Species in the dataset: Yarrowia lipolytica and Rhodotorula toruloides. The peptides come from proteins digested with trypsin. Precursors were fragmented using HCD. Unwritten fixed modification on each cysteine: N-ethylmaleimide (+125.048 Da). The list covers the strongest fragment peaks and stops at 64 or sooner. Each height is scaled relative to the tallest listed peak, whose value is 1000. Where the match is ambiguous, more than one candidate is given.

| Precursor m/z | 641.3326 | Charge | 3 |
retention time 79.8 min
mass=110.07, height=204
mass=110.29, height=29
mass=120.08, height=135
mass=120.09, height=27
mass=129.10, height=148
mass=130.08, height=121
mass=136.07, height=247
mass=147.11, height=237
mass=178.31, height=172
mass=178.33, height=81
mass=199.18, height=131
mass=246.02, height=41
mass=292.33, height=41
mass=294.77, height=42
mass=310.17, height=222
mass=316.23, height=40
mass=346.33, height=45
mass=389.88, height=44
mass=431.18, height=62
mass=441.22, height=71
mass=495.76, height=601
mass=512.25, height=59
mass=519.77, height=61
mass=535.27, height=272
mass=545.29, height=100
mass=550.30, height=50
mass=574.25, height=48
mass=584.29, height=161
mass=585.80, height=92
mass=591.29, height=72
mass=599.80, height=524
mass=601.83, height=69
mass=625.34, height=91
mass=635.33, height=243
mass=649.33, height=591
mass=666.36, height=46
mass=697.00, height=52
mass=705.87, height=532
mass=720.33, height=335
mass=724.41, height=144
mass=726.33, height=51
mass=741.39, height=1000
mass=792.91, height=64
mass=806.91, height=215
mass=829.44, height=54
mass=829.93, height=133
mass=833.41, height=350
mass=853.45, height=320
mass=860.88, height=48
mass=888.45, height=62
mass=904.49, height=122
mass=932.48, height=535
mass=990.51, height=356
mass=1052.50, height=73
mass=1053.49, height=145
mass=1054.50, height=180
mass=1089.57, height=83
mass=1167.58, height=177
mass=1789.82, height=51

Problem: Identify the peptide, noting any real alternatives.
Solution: RFASEELVHEVLAMYK
Assignment confidence: 99%

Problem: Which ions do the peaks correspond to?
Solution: imm H 110.07, imm F 120.08, y1-H2O 129.10, y1-NH3 130.08, imm Y 136.07, y1 147.11, y2 310.17, y3 441.22, y8(2+) 495.76, y4 512.25, b9(2+) 535.27, y9(2+) 545.29, b5 591.29, b10(2+) 599.80, y10(2+) 601.83, y5 625.34, parent-H2O(3+) 635.33, b11(2+) 649.33, b12(2+) 705.87, b6 720.33, y6 724.41, b13(2+) 741.39, b14(2+) 806.91, b7 833.41, y7 853.45, b15(2+) 888.45, a8 904.49, b8 932.48, y8 990.51, y9 1089.57

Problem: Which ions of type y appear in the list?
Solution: y1, y2, y3, y4, y5, y6, y7, y8, y9 and y10.

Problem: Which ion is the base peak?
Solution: The identity of the m/z 741.39 peak is b13(2+): the first 13 residues (RFASEELVHEVLA), charge 2+.

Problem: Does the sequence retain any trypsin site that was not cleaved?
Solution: Missed cleavages: 1; C-terminal to R1.

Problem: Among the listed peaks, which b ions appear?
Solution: b5, b6, b7, b8, b9, b10, b11, b12, b13, b14 and b15.